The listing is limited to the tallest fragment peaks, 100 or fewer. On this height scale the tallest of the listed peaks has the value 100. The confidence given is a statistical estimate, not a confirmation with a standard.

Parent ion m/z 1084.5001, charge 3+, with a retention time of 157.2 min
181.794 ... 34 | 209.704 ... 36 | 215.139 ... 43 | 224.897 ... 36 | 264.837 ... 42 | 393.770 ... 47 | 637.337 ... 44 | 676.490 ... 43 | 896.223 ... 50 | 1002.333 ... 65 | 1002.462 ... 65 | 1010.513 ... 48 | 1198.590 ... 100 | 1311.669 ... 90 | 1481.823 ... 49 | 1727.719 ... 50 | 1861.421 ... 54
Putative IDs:
1. YGGSQYVDSTATGPYETYLTSELMPHIDR [possible, 60%]
Peak annotations: y10 (1198.590) | y11 (1311.669) | y17-18^2 (1002.462) | y8 (1010.513) | y5 (637.337)

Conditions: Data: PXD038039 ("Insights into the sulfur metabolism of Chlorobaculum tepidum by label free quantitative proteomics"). Biological source: Chlorobaculum tepidum TLS. Sample details: material: whole cell lysate; time: 40 hours post incubation. Cleavage enzyme: trypsin. Precursor fragmentation: HCD.